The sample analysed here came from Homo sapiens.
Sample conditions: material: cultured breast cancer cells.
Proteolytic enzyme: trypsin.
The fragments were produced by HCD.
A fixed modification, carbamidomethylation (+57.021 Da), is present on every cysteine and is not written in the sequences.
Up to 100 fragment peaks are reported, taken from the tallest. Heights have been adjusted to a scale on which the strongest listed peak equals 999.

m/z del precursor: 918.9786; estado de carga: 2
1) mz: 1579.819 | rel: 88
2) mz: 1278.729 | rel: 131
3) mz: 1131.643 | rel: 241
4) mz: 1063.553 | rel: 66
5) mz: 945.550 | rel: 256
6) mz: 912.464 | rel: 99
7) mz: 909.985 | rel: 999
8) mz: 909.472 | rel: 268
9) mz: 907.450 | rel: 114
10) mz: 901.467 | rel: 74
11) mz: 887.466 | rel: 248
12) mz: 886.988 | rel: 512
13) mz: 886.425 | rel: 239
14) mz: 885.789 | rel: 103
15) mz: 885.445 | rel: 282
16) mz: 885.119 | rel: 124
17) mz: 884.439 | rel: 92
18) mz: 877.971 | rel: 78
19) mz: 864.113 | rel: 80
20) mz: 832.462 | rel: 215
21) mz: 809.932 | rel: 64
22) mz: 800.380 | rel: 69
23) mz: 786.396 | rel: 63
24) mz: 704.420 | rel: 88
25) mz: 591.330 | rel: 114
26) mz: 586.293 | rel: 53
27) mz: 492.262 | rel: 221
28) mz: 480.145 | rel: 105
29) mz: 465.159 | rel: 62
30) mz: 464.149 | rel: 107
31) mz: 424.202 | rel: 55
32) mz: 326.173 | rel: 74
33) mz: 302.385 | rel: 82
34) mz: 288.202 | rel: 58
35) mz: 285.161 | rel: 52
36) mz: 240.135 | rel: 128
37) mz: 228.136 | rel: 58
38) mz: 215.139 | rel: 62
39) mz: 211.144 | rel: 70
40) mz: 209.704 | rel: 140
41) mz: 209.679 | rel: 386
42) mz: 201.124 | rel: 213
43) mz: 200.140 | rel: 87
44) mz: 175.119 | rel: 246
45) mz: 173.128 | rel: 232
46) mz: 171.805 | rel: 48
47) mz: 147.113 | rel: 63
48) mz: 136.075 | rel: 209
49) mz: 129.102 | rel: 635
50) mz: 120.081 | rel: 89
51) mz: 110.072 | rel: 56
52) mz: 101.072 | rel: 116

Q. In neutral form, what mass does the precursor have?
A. Using (m/z − 1.00728) × 2, the mass is 1835.943 Da.

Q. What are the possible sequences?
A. EKDGEFSVLQLVGM[+15.9949]LR
How sure: firm, 99%
Other possibilities: none found

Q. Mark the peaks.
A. y1 at 175.119 | y2 at 288.202 | y4 at 492.262 | y5 at 591.330 | y6 at 704.420 | y7 at 832.462 | y8 at 945.550 | y10 at 1131.643 | y11 at 1278.729 | y14 at 1579.819 | b2-H2O at 240.135 | precursor-CH4SO++ at 886.988 | precursor-H2O++ at 909.985 | Imm-Q at 101.072 | Imm-F at 120.081

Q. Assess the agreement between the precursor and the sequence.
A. Against the calculated m/z of 918.9798, the error is -1.4 ppm.

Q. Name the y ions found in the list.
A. y1, y2, y4, y5, y6, y7, y8, y10, y11 and y14.